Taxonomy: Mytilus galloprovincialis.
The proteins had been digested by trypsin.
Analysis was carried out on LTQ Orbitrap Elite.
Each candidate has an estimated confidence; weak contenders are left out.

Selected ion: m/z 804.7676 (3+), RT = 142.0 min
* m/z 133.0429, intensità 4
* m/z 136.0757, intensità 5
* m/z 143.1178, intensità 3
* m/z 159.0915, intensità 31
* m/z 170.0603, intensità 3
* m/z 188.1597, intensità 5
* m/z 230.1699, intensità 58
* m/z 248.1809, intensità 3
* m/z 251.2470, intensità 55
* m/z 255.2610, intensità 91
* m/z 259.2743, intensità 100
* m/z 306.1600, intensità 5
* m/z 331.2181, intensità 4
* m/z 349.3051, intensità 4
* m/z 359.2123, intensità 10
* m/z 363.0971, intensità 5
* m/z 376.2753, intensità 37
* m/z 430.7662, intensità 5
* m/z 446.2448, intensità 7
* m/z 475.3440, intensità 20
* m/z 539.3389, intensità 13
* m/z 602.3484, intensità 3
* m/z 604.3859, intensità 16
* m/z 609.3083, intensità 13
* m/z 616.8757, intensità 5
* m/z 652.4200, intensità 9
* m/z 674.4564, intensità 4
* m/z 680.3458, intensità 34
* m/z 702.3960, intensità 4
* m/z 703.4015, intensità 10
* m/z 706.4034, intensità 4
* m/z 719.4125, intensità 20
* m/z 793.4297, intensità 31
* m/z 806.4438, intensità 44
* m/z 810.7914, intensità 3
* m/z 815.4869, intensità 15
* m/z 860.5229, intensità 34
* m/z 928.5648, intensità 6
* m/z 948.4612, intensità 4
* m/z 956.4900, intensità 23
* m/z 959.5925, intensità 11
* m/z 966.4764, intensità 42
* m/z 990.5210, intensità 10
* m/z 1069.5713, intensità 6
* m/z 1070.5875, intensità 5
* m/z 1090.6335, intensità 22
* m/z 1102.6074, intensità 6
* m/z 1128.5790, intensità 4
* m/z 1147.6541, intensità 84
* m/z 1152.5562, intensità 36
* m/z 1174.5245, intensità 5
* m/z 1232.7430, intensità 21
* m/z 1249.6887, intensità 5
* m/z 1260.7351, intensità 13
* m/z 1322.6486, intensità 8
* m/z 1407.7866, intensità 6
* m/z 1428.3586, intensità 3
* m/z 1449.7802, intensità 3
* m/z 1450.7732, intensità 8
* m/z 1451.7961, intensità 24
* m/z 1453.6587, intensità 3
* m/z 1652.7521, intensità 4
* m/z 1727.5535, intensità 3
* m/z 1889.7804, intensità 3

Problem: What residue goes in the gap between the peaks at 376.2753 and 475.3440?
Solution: The separation is 99.0687, consistent with valine (V) at residue mass 99.0684.

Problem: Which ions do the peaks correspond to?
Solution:
376.2753	y1
475.3440	y2
604.3859	y3
719.4125	y4
806.4438	y5
966.4764	y6
1152.5562	y7
1322.6486	y9
674.4564	b2
860.5229	b4
430.7662	b4²⁺
959.5925	b5
1090.6335	b6
1147.6541	b7
1260.7351	b8
948.4612	y6-H2O
1232.7430	a8
363.0971	C(+57.02)SD internal
133.0429	immonium C(cam)
159.0915	immonium W
230.1699	tag ion

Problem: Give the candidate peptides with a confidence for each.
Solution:
1) (+229.16)-SK(+229.16)ADVMGIWC(+57.02)SDEVK(+229.16)	99%
Another precursor seems to contribute: (+229.16)-ESYAIYIYK(+229.16)/2 at m/z 804.46, with b2 446.2448, y2 539.3389, b3 609.3083, y3 652.4200, b4 680.3458, b5 793.4297, y4 815.4869, y5 928.5648, b6 956.4900, b7 1069.5713